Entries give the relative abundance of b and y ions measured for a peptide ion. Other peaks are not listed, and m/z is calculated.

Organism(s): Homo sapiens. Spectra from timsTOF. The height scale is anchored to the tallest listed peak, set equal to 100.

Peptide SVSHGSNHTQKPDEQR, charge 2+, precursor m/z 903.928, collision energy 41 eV
(432.2201, 100.00) y3+,(644.2998, 39.99) y5+,(900.4534, 58.20) y7+,(1001.5010, 100.00) y8+,(1035.4602, 67.29) b10+

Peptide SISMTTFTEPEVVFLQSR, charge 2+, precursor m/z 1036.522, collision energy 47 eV
(390.2096, 93.07) y3+,(650.3621, 100.00) y5+,(998.4500, 64.36) b9+,(1074.5942, 67.33) y9+,(1451.7529, 8.91) y12+

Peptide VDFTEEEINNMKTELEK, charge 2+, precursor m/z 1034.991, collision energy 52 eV
(276.1554, 70.02) y2+,(362.1711, 100.00) b3+,(389.2395, 71.09) y3+,(463.2187, 71.09) b4+,(518.2820, 41.11) y4+,(592.2613, 72.22) b5+,(619.3297, 52.25) y5+,(878.4652, 58.89) y7+,
(992.5081, 36.67) y8+,(1106.5510, 11.11) y9+,(1551.6996, 45.56) b13+

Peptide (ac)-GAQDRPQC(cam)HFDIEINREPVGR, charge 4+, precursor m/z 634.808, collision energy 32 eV
(299.1350, 40.26) b3+,(414.1619, 55.71) b4+,(414.2278, 55.71) y7++,(428.2616, 32.23) y4+,(478.2061, 62.40) b8++,(546.7356, 43.63) b9++,(570.2631, 61.08) b5+,(591.8331, 100.00) y10++,
(620.2698, 64.45) b10++,(649.3466, 53.71) y11++,(667.3158, 27.51) b6+,(677.7833, 81.20) b11++,(722.8808, 78.52) y12++,(791.4102, 57.03) y13++,(795.3744, 36.91) b7+,(798.8466, 47.66) b13++,
(827.4482, 30.88) y7+,(955.4050, 38.26) b8+

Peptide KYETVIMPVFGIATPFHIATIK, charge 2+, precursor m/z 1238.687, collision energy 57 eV
(522.2559, 47.19) b4+,(621.3243, 82.03) b5+,(682.4246, 52.83) y6+,(734.4083, 44.95) b6+,(865.4488, 47.19) b7+,(926.5458, 10.11) y8+,(1098.6306, 100.00) y10+,(1265.6599, 60.69) b11+,
(1268.7361, 43.82) y12+,(1611.9258, 52.83) y15+

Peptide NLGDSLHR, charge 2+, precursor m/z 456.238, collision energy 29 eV
(312.1779, 53.03) y2+,(400.1827, 68.26) b4+,(425.2619, 34.35) y3+,(512.2939, 80.86) y4+,(627.3209, 100.00) y5+

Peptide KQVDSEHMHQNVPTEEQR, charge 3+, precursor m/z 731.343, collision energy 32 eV
(303.1775, 92.92) y2+,(432.2201, 80.81) y3+,(471.2562, 46.46) b4+,(619.2996, 88.87) y10++,(667.7990, 85.84) b11++,(717.3331, 84.86) b12++,(759.3632, 85.84) y6+,(817.8706, 85.84) y13++,
(858.4316, 76.76) y7+,(861.3867, 100.00) y14++,(968.4343, 66.65) y16++,(972.4745, 46.46) y8+,(1032.4636, 30.30) y17++

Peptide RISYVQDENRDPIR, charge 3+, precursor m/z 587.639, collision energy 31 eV
(357.2245, 45.07) b3+,(385.2558, 56.49) y3+,(385.7170, 32.28) y6++,(450.2383, 24.66) y7++,(520.2878, 6.73) b4+,(619.3562, 15.25) b5+,(656.3839, 14.58) y5+,(688.8313, 100.00) b11++,
(746.3630, 37.45) y12++,(747.4148, 13.45) b6+,(770.4268, 15.70) y6+,(793.8997, 23.32) b13++,(802.9050, 11.88) y13++,(862.4418, 20.63) b7+,(991.4843, 12.33) b8+

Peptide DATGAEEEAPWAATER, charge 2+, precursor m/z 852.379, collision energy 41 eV
(288.1190, 18.77) b3+,(304.1616, 10.05) y2+,(345.1405, 16.16) b4+,(405.2092, 23.14) y3+,(416.1776, 24.45) b5+,(476.2463, 31.88) y4+,(545.2202, 53.71) b6+,(547.2834, 33.18) y5+,
(674.2628, 20.09) b7+,(733.3628, 23.58) y6+,(803.3054, 20.96) b8+,(830.4155, 100.00) y7+,(874.3425, 42.36) b9+,(901.4526, 61.13) y8+,(1030.4952, 51.51) y9+,(1159.5378, 37.55) y10+,
(1288.5804, 22.27) y11+,(1299.5488, 23.14) b13+,(1400.5964, 20.52) b14+

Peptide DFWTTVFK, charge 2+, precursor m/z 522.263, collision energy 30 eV
(263.1026, 28.12) b2+,(294.1812, 51.81) y2+,(449.1819, 24.11) b3+,(494.2973, 28.12) y4+,(595.3450, 58.06) y5+,(750.3457, 10.27) b6+,(781.4243, 100.00) y6+

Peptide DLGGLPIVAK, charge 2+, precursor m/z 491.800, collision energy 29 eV
(527.3552, 47.58) y5+,(553.2980, 62.11) b6+,(640.4392, 81.45) y6+,(697.4607, 33.86) y7+,(754.4822, 100.00) y8+

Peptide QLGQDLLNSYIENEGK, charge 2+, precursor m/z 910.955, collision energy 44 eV
(299.1714, 51.17) b3+,(333.1768, 85.89) y3+,(427.2299, 45.87) b4+,(447.2198, 28.83) y4+,(576.2624, 50.00) y5+,(655.3409, 70.61) b6+,(689.3464, 16.47) y6+,(768.4250, 20.59) b7+,
(852.4098, 37.06) y7+,(939.4418, 29.42) y8+,(1053.4847, 100.00) y9+,(1132.5634, 5.88) b10+,(1166.5688, 30.00) y10+,(1279.6528, 10.59) y11+,(1394.6798, 85.30) y12+,(1579.7599, 41.77) y14+

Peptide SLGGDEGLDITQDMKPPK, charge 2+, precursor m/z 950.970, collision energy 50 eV
(341.2183, 44.43) y3+,(469.3133, 100.00) y4+,(729.3414, 73.73) b8+,(944.4870, 55.57) y8+,(1172.5980, 78.81) y10+,(1186.5586, 61.62) b12+